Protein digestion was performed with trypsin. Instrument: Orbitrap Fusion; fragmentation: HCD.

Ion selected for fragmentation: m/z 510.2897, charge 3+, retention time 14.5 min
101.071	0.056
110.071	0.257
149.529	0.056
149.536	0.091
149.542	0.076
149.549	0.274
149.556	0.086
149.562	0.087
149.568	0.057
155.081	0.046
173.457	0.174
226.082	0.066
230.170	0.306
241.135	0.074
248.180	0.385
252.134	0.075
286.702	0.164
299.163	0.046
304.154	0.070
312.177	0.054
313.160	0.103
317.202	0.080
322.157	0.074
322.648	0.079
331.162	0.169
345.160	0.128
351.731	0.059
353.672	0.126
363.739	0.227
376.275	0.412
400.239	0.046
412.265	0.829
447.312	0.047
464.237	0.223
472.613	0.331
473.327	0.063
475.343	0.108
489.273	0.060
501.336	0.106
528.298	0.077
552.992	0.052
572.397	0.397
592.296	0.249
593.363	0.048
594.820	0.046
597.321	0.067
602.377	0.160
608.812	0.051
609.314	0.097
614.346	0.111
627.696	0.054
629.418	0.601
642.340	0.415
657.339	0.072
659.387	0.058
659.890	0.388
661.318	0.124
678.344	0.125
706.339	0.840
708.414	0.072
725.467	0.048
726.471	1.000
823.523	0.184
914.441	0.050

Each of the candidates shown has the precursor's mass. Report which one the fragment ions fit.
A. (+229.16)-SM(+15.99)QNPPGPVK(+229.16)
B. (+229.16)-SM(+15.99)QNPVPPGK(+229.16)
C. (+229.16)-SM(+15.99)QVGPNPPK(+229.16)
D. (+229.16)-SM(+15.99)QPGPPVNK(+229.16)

Answer: A ((+229.16)-SM(+15.99)QNPPGPVK(+229.16)). b and y ions matched in the spectrum: 13 for A, 9 for B, 5 for C and 4 for D.

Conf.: 99%
Ions assigned:
imm Q: 101.07
int PG: 155.08
cleaved tag: 230.17
int PPG: 252.13
y3^2+: 286.70
b1: 317.20
y5^2+: 363.74
y1: 376.28
b2-CH4SO: 400.24
y6^2+: 412.27
b2: 464.24
y2: 475.34
b3-CH4SO: 528.30
y3: 572.40
b3: 592.30
y4: 629.42
b4-CH4SO: 642.34
a4: 678.34
b4: 706.34
y5: 726.47
y6: 823.52